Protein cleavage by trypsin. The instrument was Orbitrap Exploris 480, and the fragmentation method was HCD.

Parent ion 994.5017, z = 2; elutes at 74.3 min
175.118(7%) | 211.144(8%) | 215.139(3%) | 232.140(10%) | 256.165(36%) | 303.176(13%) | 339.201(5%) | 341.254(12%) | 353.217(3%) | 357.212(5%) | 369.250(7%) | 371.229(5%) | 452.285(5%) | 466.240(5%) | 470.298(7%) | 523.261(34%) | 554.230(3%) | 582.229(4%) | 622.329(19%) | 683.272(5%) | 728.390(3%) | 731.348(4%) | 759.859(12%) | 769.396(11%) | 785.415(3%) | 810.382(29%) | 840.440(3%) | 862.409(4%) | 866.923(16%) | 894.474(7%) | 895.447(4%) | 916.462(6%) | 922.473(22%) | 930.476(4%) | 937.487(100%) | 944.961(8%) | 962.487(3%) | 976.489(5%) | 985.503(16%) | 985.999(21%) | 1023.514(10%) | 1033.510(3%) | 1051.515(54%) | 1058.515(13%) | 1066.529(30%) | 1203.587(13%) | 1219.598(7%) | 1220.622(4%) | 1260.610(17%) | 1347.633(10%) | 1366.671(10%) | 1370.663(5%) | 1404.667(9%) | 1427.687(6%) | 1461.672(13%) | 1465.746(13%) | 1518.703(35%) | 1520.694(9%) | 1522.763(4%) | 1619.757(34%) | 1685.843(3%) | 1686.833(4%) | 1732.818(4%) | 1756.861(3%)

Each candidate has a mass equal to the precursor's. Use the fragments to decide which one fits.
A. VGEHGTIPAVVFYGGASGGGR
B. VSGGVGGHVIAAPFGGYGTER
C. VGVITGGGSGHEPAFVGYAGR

Option C, VGVITGGGSGHEPAFVGYAGR. Counting the matched b and y ions gives 5 for A, 2 for B and 37 for C.

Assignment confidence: confident
Annotation:
175.118,y1
215.139,internal IT
232.140,y2
256.165,b3
303.176,y3
341.254,a4
369.250,b4
371.229,internal GVIT
452.285,b5-H2O
466.240,y4
470.298,b5
523.261,y5
622.329,y6
728.390,b9
731.348,y15++
759.859,y16++
769.396,y7
785.415,b10
810.382,y17++
840.440,y8
866.923,y18++
894.474,a11
916.462,y19++
922.473,b11
937.487,y9
944.961,y20++
985.503,parent-H2O++
985.999,parent-NH3++
1023.514,a12
1033.510,b12-H2O
1051.515,b12
1066.529,y10
1203.587,y11
1219.598,b14
1260.610,y12
1347.633,y13
1366.671,b15
1404.667,y14
1461.672,y15
1465.746,b16
1518.703,y16
1522.763,b17
1619.757,y17
1685.843,b18
1686.833,b18 isotope
1732.818,y18
1756.861,b19